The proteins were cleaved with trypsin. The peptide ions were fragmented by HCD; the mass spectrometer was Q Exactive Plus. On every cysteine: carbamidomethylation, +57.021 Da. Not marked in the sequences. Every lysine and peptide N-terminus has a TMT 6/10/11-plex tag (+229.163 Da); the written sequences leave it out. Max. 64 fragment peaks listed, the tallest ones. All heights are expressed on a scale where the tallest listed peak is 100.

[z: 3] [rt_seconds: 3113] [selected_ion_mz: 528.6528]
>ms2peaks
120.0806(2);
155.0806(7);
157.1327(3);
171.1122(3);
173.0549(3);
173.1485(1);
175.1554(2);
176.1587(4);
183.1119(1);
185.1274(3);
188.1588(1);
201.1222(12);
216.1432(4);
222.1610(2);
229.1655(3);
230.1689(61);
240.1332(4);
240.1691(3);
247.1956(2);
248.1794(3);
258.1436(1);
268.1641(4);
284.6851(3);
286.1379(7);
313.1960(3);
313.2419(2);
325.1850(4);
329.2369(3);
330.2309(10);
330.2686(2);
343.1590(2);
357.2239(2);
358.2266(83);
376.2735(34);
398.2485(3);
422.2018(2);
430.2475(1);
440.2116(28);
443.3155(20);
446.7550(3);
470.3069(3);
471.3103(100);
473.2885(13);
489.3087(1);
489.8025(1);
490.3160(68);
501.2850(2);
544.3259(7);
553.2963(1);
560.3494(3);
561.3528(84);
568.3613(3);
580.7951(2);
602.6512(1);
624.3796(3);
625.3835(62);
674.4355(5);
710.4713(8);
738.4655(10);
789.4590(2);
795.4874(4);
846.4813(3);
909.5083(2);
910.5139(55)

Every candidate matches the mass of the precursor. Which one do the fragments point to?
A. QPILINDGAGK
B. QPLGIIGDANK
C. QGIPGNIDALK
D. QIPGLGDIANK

Pick D, QIPGLGDIANK. A count of matched b and y ions gives 4 for A, 8 for B, 3 for C and 13 for D.

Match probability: 99%
Labelled peaks: 471.3103 b2, 561.3528 y3, 358.2266 b1, 490.3160 y2, 625.3835 b4, 230.1689 intact tag, 910.5139 b7, 376.2735 y1, 440.2116 int PGLGD, 443.3155 a2, 473.2885 y2-NH3, 330.2309 a1, 738.4655 b5, 710.4713 a5, 286.1379 int LGD, 155.0806 int PG, 544.3259 y3-NH3, 674.4355 y4, 325.1850 int PGLG, 795.4874 b6, 268.1641 int IPG, 157.1327 int IA-CO, 185.1274 int IA, 846.4813 y6, 568.3613 b3, 173.0549 int GD, 171.1122 int GL, 789.4590 y5, 343.1590 int GLGD, 553.2963 int PGLGDI